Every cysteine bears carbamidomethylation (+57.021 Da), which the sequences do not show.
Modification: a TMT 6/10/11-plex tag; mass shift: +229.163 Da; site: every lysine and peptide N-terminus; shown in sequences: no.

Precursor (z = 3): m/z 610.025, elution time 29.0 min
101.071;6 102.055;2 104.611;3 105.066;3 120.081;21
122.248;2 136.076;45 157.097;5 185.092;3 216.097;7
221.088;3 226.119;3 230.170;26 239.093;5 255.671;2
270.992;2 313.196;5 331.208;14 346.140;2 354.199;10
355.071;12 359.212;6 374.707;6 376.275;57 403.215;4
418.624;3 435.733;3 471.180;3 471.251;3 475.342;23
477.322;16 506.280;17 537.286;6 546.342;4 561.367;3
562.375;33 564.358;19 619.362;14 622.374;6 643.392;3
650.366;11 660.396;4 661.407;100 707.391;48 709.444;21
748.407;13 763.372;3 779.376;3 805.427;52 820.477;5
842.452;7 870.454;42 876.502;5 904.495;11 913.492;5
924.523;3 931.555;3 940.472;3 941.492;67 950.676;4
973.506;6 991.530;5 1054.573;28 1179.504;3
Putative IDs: {"SYGIGYALIPSTK": "high, 99%"}
PTMs: only the fixed ones; Elemental formula: C80[13C]8H140N16[15N]2O23; Bonds covered: 10 of 12; Measured neutral mass: 1827.053 Da
Fragment ions: 376.275 is y(1), 477.322 is y(2), 564.358 is y(3), 661.407 is y(4), 331.208 is y(4)^2, 537.286 is b(3), 650.366 is b(4), 707.391 is b(5), 870.454 is b(6), 941.492 is b(7), 1054.573 is b(8), 546.342 is y(3)-H2O, 643.392 is y(4)-H2O, 622.374 is a(4), 913.492 is a(7), 157.097 is internal-PS-CO, 185.092 is internal-PS, 136.076 is immonium Y, 230.170 is tag ion

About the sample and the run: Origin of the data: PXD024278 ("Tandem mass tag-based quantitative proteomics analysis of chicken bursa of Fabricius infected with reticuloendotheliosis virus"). Species of origin: Gallus gallus. The sample: strain: specific-pathogen-free chicken; material: bursa of Fabricius; fraction: 5. Cleavage enzyme: trypsin. Mass spectrometer: Q Exactive Plus. Fragmentation method: HCD.